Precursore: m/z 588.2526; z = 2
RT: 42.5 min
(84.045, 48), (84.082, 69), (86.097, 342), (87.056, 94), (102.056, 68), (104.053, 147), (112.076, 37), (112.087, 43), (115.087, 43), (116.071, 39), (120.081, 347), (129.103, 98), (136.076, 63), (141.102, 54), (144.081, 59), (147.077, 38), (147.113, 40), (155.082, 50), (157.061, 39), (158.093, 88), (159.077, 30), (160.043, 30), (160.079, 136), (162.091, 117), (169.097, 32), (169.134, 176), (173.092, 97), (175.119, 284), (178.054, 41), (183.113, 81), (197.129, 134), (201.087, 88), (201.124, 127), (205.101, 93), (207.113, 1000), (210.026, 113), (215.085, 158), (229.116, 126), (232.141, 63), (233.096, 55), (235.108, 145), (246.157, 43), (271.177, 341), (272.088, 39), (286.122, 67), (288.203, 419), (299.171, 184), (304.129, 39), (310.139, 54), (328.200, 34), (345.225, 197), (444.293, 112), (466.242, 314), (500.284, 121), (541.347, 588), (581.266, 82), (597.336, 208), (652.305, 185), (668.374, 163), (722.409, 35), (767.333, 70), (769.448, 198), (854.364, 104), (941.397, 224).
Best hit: SFSSDADGYAR - 0.99
Elemental formula: C49H70N14O20
Calculated monoisotopic mass: 1174.4891 Da
Share of listed intensity explained: 35%
Cleavages seen: 8 of 10
Measured neutral mass: 1174.491 Da
Fragment annotation:
- 112.09: imm R-NH3
- 120.08: imm F
- 136.08: imm Y
- 158.09: y1-NH3
- 175.12: y1
- 207.11: a2
- 235.11: b2
- 246.16: y2
- 304.13: b3-H2O
- 466.24: y4
- 581.27: y5
- 652.31: y6
- 767.33: y7
- 854.36: y8
- 941.40: y9

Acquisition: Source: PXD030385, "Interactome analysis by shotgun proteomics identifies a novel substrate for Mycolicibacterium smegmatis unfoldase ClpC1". Sample from Mycolicibacterium smegmatis MC2 155. The protease used was trypsin. Tandem mass spectra were obtained on Q Exactive.